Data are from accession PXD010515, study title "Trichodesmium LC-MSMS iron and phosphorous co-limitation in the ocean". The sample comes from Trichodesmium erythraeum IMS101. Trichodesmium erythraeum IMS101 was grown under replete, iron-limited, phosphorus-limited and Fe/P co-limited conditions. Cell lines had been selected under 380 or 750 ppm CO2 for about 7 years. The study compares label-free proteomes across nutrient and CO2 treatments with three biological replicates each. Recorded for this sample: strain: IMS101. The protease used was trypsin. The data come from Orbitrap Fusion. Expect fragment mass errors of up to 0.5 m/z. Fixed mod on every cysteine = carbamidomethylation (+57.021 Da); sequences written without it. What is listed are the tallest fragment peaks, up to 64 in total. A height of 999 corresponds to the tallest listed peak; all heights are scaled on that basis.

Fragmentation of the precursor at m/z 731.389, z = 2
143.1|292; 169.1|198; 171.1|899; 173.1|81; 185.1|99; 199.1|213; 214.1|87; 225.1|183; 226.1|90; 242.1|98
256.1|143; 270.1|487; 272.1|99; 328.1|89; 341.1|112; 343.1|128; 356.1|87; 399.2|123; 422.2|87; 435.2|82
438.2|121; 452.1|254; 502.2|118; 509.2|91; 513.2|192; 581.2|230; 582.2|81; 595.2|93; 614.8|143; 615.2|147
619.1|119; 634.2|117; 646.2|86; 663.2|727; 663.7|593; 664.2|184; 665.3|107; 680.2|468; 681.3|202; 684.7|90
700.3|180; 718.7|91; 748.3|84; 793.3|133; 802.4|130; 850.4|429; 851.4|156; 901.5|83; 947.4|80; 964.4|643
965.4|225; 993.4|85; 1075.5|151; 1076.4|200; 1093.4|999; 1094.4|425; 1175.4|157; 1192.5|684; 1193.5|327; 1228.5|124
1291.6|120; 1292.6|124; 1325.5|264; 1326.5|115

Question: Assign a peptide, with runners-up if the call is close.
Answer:
  VAVVENGIVENYR (99%)

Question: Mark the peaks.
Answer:
ion	m/z
a2	143.1
b2	171.1
a3	242.1
b3	270.1
a4	341.1
y3	452.1
y4	581.2
y4+i	582.2
b6-NH3	595.2
y11^2	646.2
y5-NH3	663.2
y5	680.2
y5+i	681.3
y6	793.3
y7	850.4
y7+i	851.4
y8-NH3	947.4
y8	964.4
y8+i	965.4
b10-NH3	993.4
y9-H2O	1075.5
y9-NH3	1076.4
y9	1093.4
y9+i	1094.4
y10-NH3	1175.4
y10	1192.5
y10+i	1193.5
y11	1291.6

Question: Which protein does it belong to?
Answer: Glutamine--fructose-6-phosphate aminotransferase [isomerizing] (glmS, Q119B0), residues 95 to 107.

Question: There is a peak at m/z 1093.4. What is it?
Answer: That peak, m/z 1093.4, is y9: the last 9 residues (ENGIVENYR), charge 1+.